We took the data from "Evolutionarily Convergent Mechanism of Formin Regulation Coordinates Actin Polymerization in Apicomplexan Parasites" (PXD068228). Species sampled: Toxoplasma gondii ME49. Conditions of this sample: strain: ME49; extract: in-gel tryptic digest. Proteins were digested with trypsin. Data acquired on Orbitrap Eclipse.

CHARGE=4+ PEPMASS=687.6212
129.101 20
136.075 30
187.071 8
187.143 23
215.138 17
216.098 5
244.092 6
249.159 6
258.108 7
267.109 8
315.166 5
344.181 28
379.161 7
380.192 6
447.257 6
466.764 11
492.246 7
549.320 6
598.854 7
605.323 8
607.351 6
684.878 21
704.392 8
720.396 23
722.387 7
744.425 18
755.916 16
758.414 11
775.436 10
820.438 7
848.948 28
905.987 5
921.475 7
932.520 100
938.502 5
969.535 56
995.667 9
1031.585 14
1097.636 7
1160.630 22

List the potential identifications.
NTYLLVAYLGEAAGDVKPQPSLAQTK [almost certain, 99%]

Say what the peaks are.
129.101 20 y1-H2O
136.075 30 immonium Y
187.071 8 internal GE
187.143 23 ?
215.138 17 ?
216.098 5 b2
244.092 6 internal AGD
249.159 6 ?
258.108 7 internal GEA
267.109 8 ?
315.166 5 ?
344.181 28 ?
379.161 7 b3
380.192 6 ?
447.257 6 y4
466.764 11 ?
492.246 7 b4
549.320 6 y10^2
598.854 7 y11^2
605.323 8 ?
607.351 6 ?
684.878 21 y13^2
704.392 8 b6
720.396 23 y14^2
722.387 7 ?
744.425 18 y7
755.916 16 y15^2
758.414 11 b7-NH3
775.436 10 b7
820.438 7 y16^2
848.948 28 y17^2
905.987 5 ?
921.475 7 b8-NH3
932.520 100 ?
938.502 5 b8
969.535 56 y9
995.667 9 ?
1031.585 14 ?
1097.636 7 y10
1160.630 22 ?

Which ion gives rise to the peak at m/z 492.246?
The signal at m/z 492.246 corresponds to b4, namely the first 4 residues (NTYL), charge 1+.

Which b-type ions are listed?
b2, b3, b4, b6, b7 and b8.

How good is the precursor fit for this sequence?
Referenced to the computed m/z of 687.6208, the error is +0.6 ppm.

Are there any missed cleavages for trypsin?
Zero.